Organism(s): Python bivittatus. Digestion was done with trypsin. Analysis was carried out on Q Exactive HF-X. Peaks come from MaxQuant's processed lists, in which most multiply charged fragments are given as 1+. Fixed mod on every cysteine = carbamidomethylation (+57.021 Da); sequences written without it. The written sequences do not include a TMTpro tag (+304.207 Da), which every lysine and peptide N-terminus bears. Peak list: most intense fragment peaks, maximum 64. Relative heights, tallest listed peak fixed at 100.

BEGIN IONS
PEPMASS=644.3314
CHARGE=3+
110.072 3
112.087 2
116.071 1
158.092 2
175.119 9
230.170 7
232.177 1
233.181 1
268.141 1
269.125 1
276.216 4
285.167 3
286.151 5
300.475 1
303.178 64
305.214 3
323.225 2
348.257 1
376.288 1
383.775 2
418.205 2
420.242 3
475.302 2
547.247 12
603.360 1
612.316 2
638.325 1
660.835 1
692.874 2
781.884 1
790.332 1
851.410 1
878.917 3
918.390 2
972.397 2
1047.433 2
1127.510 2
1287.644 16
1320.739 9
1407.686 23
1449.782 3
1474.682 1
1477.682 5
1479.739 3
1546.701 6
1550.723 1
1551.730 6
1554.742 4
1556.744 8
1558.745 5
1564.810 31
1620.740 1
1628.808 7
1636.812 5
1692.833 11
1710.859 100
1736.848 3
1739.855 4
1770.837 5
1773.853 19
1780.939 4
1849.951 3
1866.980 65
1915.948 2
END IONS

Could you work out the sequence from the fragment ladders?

Charge 3+ and m/z 644.3314 put the neutral mass of the precursor at 1929.972 Da.

y series, C-terminal end first, starting from the mass of water plus a proton (19.018):
y1 175.119: +156.101 = R
y2 303.178: +128.059 = Q
y3 418.205: +115.027 = D
y4 547.247: +129.042 = E
y6 790.332: +243.085 = a gap, perhaps D + Q, or E + N, or G + W
y7 918.390: +128.058 = Q
y8 1047.433: +129.043 = E
y9 1479.739: +432.306 = K(+304.21)
Gap from the last y ion to MH+: 451.24 = M(+15.99) with the terminal +304.21

Combined: M[Oxidation]KEQ{243.085}EDQR. These steps give only the mass of each gap.

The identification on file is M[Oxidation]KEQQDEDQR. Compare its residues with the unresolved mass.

The gap of 243.085 is QD, calculated 243.086.
Calculated mass 1929.971 Da; observed 1929.972 Da.

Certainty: firm
What each peak is: Imm-R-NH3 = 112.087 | y1-NH3 = 158.092 | y1 = 175.119 | y2-H2O = 285.167 | y2-NH3 = 286.151 | y2 = 303.178 | cleaved tag = 305.214 | y3 = 418.205 | y4 = 547.247 | p-H2O+++ = 638.325 | b6++ = 692.874 | y6 = 790.332 | y7 = 918.390 | y8 = 1047.433 | b6-CH4SO = 1320.739 | b7-CH4SO = 1449.782 | y9 = 1479.739 | b8-CH4SO = 1564.810 | b8 = 1628.808 | b9-NH3 = 1739.855